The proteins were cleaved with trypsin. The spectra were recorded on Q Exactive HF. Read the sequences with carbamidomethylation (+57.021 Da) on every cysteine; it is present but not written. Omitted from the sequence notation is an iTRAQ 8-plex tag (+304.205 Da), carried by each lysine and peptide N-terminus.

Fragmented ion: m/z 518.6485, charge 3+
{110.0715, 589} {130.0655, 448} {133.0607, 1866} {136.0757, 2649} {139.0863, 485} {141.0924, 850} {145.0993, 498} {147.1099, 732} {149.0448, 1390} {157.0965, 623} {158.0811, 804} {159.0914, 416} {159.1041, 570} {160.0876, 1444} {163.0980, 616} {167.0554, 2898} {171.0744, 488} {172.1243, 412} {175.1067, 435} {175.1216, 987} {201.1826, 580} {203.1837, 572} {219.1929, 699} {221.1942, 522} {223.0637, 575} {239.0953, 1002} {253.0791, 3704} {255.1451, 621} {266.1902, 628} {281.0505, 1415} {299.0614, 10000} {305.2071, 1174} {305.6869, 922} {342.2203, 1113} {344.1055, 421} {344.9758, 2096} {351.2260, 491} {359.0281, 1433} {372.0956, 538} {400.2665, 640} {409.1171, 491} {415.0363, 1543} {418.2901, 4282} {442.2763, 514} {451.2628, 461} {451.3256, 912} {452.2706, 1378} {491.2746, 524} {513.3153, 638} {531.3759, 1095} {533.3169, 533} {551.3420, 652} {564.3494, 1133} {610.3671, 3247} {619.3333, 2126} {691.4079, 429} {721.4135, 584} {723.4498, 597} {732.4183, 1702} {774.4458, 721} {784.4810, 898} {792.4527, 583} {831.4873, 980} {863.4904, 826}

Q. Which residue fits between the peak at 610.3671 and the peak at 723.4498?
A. Observed difference: 113.0827. Matching residue: leucine or isoleucine (L/I). Residue mass: 113.0841.

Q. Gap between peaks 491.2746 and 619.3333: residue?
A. Spacing 128.0587 -> glutamine (Q), residue mass 128.0586.

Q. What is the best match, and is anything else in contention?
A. GEQLVIPAGLPR (prob. 99%)

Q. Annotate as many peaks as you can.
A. 175.1216 = y1, 442.2763 = y4, 513.3153 = y5, 610.3671 = y6, 305.6869 = y6^2+, 723.4498 = y7, 491.2746 = b2, 619.3333 = b3, 732.4183 = b4, 831.4873 = b5, 255.1451 = y2-17